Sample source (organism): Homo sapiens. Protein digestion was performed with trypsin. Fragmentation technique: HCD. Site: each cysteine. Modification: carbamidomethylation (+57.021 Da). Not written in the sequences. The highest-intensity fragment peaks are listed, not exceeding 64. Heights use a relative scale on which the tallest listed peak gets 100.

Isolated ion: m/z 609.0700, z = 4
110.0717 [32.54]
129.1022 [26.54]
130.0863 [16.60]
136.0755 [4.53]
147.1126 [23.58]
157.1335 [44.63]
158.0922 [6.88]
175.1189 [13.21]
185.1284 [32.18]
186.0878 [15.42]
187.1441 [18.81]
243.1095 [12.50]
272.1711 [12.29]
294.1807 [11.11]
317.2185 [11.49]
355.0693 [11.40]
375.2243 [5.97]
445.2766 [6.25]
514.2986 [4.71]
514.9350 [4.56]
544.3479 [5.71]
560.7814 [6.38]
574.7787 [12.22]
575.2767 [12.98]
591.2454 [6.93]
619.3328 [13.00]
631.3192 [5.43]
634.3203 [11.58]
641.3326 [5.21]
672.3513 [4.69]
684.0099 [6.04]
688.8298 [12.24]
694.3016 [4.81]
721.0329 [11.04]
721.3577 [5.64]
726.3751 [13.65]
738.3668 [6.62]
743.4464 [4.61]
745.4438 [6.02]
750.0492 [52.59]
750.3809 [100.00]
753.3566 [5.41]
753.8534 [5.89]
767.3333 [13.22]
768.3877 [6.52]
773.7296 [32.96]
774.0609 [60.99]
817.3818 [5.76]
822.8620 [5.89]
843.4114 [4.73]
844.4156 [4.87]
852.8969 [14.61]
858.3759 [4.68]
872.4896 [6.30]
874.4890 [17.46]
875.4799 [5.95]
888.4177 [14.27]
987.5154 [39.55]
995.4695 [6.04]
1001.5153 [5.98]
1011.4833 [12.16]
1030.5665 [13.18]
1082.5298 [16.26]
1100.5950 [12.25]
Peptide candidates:
1) LAAQENRPVTDHLDEQAVQGLK picked at isotope +1 (0.90)
Modifications: none
Formula: C103H170N32O36
Matched intensity: 58%
Precursor neutral mass: 2432.251 Da (M+1 peak)
Ion assignments: y1 (147.11), y3 (317.22), y4 (445.28), y5 (544.35), y7 (743.45), y8 (872.49), y9 (987.52), y10 (1100.60), y11^2+ (619.33), y19^3+ (726.38), y20^3+ (750.05), y21^3+ (773.73), b2 (185.13), y1-18 (129.10), y1-17 (130.09), y14-17^2+ (768.39), a2 (157.13), immonium H (110.07), y20^3+ isotope (750.38), y21^3+ isotope (774.06)